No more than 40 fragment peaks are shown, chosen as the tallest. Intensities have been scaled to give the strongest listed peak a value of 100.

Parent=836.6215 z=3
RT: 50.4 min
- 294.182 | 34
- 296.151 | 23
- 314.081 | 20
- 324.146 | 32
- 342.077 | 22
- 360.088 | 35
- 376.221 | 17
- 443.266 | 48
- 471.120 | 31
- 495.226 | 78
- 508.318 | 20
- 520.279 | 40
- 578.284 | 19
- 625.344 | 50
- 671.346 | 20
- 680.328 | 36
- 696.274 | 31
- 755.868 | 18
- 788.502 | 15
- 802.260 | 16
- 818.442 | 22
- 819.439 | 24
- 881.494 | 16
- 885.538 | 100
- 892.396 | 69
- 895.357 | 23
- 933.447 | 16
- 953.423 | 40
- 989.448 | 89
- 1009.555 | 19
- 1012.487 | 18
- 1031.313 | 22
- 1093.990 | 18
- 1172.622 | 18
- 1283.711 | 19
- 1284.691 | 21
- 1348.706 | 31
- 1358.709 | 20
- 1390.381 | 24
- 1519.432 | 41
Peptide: C(pyrocam)DTEDDC(cam)GDHSDEPPDC(cam)PEFK
How sure: toss-up
Also possible: n/a
Observed mass: 2506.843 Da
Interpreted peaks: {"y2": 294.182, "b3-H2O": 342.077, "b3": 360.088, "b4-H2O": 471.120, "y8++": 495.226, "y4": 520.279, "int. PPDC(cam)PE": 696.274, "y7": 892.396, "y15++": 895.357, "y8": 989.448, "b12": 1390.381, "b13": 1519.432}

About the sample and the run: Sample origin: Homo sapiens. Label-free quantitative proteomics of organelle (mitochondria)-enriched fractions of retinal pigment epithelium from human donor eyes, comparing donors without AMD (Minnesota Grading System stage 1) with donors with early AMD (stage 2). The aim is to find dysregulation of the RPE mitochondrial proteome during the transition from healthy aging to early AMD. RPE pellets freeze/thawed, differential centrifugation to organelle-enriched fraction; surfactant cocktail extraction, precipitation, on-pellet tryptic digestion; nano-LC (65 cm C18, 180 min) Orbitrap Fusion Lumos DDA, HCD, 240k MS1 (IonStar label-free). Experimental condition: material: retinal pigment epithelium, organelle-enriched fraction; clinical group: early AMD (Minnesota Grading System stage 2). Proteolysis was carried out with trypsin. Instrument of acquisition: Orbitrap Fusion Lumos.